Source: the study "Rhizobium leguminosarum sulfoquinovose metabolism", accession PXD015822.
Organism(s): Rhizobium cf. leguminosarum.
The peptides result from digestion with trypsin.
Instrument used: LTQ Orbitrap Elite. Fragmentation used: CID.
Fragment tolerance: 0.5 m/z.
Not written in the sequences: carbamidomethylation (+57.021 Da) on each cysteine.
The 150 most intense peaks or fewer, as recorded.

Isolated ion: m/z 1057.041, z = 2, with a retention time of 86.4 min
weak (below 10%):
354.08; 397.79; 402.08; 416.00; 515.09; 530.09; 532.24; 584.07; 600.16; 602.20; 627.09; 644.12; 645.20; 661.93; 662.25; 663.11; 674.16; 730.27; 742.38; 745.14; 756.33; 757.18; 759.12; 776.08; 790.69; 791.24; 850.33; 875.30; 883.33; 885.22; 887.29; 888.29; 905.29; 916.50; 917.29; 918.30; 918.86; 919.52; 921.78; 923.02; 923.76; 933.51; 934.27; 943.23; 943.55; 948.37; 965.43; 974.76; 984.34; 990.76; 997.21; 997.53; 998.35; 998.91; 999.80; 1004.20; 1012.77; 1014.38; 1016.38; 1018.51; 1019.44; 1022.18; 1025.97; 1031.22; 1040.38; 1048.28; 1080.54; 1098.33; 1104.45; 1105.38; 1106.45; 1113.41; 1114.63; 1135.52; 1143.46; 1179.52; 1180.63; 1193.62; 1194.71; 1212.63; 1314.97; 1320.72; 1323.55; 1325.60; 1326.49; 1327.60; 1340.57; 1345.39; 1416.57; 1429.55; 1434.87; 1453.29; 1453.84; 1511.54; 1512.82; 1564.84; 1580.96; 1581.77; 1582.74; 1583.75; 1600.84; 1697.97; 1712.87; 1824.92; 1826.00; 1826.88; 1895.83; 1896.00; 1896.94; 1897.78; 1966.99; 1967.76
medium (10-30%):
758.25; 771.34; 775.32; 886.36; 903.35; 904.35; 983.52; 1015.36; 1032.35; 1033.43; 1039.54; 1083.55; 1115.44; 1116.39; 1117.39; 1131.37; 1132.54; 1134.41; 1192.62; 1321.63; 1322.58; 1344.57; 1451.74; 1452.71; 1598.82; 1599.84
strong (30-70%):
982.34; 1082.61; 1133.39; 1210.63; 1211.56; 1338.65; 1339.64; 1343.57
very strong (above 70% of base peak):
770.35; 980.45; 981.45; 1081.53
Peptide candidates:
1. NDGEVFLQETPIPAAEIAAK (0.99)
Elemental formula: C94H149N23O32; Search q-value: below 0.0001; Source protein: Biopolymer transport protein ExbD (tolR, A0A154IL41); Residues: 81-100; Stretches of unproven order: N1-E4, P11-I12, P13-A14, E16-I17
Fragment assignments:
b(4) 416.00
b(5) 515.09
y(6) 602.20
b(6)-H2O 644.12
b(6)-NH3 645.20
b(6) 662.25
b(6)+i 663.11
b(7)-NH3 758.25
b(7)-NH3+i 759.12
y(8) 770.35
y(8)+i 771.34
b(7) 775.32
a(8) 875.30
b(8)-NH3 886.36
b(8)-NH3+i 887.29
b(8) 903.35
y(10) 980.45
b(9)-H2O 1014.38
b(9)-NH3 1015.36
b(9)-NH3+i 1016.38
b(9) 1032.35
b(9)+i 1033.43
y(11) 1081.53
y(11)+i 1082.61
b(10)-H2O 1115.44
b(10)-NH3 1116.39
b(10)-NH3+i 1117.39
b(10) 1133.39
b(10)+i 1134.41
y(12)-H2O 1192.62
y(12) 1210.63
y(12)+i 1211.56
y(13)-H2O 1320.72
y(13)-NH3 1321.63
b(12)-H2O 1325.60
b(12)-NH3 1326.49
b(12)-NH3+i 1327.60
y(13) 1338.65
y(13)+i 1339.64
b(12) 1343.57
b(12)+i 1344.57
y(14) 1451.74
y(14)+i 1452.71
y(15)-NH3 1581.77
b(15) 1582.74
b(15)+i 1583.75
y(15) 1598.82
y(15)+i 1599.84
y(16) 1697.97
b(17) 1824.92
b(17)+i 1826.00
b(18) 1896.00
b(18)+i 1896.94
b(19) 1966.99